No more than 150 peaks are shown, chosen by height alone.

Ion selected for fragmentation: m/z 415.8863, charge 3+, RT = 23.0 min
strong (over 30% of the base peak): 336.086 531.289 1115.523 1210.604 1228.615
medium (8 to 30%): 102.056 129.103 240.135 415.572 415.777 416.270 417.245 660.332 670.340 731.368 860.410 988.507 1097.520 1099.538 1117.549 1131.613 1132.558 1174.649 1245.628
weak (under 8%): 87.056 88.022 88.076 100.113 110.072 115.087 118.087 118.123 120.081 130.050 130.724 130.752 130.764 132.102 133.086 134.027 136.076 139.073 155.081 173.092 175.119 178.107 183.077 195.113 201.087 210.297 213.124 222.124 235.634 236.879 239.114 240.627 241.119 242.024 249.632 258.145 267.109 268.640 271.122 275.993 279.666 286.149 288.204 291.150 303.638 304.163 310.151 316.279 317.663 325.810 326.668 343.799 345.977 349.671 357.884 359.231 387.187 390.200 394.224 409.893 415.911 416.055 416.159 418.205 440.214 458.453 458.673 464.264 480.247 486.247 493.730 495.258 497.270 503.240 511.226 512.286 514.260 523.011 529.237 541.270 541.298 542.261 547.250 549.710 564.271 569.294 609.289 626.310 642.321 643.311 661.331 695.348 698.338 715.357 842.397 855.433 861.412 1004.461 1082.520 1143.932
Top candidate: KEKEAENERL, 99%
Mods: none | Elemental formula: C51H88N16O20 | Share of listed intensity explained: 26% | Cleavages seen: 8 of 9 | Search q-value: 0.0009 | Species: Homo sapiens | Precursor neutral mass: 1244.637 Da
Fragment matches:
87.056 imm N
102.056 imm E
132.102 y1+
240.135 b2-H2O+
241.119 b2-NH3+
249.632 b4-NH3++
258.145 b2+
288.204 y2+
349.671 b6-NH3++
387.187 internal EKE
486.247 y8-NH3++
497.270 b4-H2O+
514.260 y4-NH3+
529.237 internal ENER
531.289 y4+
569.294 b5-NH3+
642.321 y5-H2O+
643.311 y5-NH3+
660.332 y5+
661.331 y5+ M+1
698.338 b6-NH3+
715.357 b6+
731.368 y6+
842.397 y7-H2O+
860.410 y7+
861.412 y7+ M+1
988.507 y8+
1097.520 b9-NH3+
1099.538 y9-H2O+
1117.549 y9+

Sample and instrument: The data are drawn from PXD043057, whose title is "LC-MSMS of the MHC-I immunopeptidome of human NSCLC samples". Sample organism: Homo sapiens. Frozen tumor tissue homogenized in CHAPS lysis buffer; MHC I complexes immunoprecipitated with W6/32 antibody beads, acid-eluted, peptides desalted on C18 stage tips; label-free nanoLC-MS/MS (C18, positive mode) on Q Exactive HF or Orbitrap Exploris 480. There was no protease digestion in this experiment.